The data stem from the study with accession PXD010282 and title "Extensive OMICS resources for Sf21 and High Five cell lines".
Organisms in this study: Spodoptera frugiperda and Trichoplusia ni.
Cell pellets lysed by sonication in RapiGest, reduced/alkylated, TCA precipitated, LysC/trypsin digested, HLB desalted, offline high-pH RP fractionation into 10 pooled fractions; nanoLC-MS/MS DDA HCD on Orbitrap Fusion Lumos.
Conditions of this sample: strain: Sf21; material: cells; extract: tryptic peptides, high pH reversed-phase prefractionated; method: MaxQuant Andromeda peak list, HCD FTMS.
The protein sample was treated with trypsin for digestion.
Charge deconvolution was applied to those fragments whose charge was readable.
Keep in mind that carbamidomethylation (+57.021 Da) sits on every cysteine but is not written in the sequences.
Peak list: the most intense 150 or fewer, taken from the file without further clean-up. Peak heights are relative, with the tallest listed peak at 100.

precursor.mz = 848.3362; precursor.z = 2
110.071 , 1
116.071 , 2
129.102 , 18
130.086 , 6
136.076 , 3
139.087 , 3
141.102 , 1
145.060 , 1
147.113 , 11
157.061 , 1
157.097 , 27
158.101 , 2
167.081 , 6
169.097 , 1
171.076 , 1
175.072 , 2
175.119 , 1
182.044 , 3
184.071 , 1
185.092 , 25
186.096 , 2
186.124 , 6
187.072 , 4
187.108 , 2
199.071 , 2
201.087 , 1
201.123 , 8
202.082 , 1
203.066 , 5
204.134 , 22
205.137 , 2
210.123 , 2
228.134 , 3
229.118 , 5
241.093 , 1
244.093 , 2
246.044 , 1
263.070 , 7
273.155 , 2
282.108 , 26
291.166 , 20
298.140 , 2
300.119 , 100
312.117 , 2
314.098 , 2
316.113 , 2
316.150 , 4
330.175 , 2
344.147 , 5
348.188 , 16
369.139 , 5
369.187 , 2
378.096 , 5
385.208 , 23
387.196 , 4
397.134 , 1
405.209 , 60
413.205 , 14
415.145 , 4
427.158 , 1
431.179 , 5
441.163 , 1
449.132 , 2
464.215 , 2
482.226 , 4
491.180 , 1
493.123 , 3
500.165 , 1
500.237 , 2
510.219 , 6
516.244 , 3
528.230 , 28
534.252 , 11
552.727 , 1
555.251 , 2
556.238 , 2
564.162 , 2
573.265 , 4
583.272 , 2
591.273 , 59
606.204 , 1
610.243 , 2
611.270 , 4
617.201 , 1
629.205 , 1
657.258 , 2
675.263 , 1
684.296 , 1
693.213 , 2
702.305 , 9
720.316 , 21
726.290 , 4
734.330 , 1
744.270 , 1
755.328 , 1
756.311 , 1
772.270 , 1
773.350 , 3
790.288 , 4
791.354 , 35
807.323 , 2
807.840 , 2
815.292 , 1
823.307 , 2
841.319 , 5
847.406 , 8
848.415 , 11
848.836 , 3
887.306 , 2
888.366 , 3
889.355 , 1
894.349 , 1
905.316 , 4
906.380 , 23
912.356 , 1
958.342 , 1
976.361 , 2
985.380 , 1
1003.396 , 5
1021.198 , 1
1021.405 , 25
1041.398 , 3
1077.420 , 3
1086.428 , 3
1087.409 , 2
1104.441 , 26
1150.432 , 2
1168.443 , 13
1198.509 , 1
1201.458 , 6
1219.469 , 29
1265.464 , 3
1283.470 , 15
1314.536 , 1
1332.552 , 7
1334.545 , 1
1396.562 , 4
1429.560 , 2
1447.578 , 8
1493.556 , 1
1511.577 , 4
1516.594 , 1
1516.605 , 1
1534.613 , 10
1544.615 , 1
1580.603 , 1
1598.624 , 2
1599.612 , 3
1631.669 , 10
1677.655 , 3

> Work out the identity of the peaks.
147.113 -> y1 +K, 204.134 -> y2 +G, 291.166 -> y3 +S, 348.188 -> y4 +G, 405.209 -> y5 +G, 534.252 -> y6 +E, 591.273 -> y7 +G, 720.316 -> y8 +E, 791.354 -> y9 +A, 906.380 -> y10 +D, 1021.405 -> y11 +D, 1168.443 -> y12 +M(ox), 1283.470 -> y13 +D, 1396.562 -> y14 +L, 1511.577 -> y15 +D, 1598.624 -> y16 +S, 185.092 -> b2 +PS, 300.119 -> b3 +D, 413.205 -> b4 +L, 528.230 -> b5 +D, 675.263 -> b6 +M(ox), 790.288 -> b7 +D, 905.316 -> b8 +D, 976.361 -> b9 +A, 129.102 -> y1-H2O, 130.086 -> y1-NH3, 186.124 -> y2-H2O, 187.108 -> y2-NH3, 273.155 -> y3-H2O, 330.175 -> y4-H2O, 387.196 -> y5-H2O, 516.244 -> y6-H2O, 573.265 -> y7-H2O, 702.305 -> y8-H2O, 773.350 -> y9-H2O, 888.366 -> y10-H2O, 889.355 -> y10-NH3, 1003.396 -> y11-H2O, 1104.441 -> y12-CH4SO, 1150.432 -> y12-H2O, 1219.469 -> y13-CH4SO, 1265.464 -> y13-H2O, 1332.552 -> y14-CH4SO, 1447.578 -> y15-CH4SO, 1493.556 -> y15-H2O, 1534.613 -> y16-CH4SO, 1580.603 -> y16-H2O, 167.081 -> b2-H2O, 282.108 -> b3-H2O, 510.219 -> b5-H2O, 611.270 -> b6-CH4SO, 657.258 -> b6-H2O, 726.290 -> b7-CH4SO, 841.319 -> b8-CH4SO, 887.306 -> b8-H2O, 912.356 -> b9-CH4SO, 958.342 -> b9-H2O, 1041.398 -> b10-CH4SO, 157.097 -> a2, 385.208 -> a4, 500.237 -> a5, 145.060 -> int GS, 175.072 -> int SD-CO, 184.071 -> int GGS-H2O, 187.072 -> int DA, 201.087 -> int AE, 201.123 -> int DL-CO, 202.082 -> int GGS, 203.066 -> int SD, 229.118 -> int DL, 244.093 -> int GEG, 263.070 -> int DM(ox), 298.140 -> int SDL-H2O, 316.113 -> int DAE, 316.150 -> int SDL, 344.147 -> int DLD, 378.096 -> int DM(ox)D, 431.179 -> int SDLD, 449.132 -> int M(ox)DDA, 491.180 -> int DLDM(ox), 493.123 -> int DM(ox)DD, 158.101 -> a2 isotope, 186.096 -> b2 isotope, 205.137 -> y2 isotope

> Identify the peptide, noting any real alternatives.
- PSDLDM(ox)DDAEGEGGSGK (prob. 0.99)

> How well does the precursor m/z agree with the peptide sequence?
The calculated m/z is 848.3361, so the error is +0.1 ppm.

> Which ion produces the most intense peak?
Ion: b3. m/z: 300.119. Corresponds to the first 3 residues (PSD), charge 1+.

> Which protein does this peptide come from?
Midasin (LOC118265815, A0A9R0DP61, Spodoptera frugiperda), residues 4454 to 4470 (not unique: other genes encoding it, 1).

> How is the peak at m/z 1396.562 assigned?
It is y14 at m/z 1396.562: the last 14 residues (LDMDDAEGEGGSGK), charge 1+.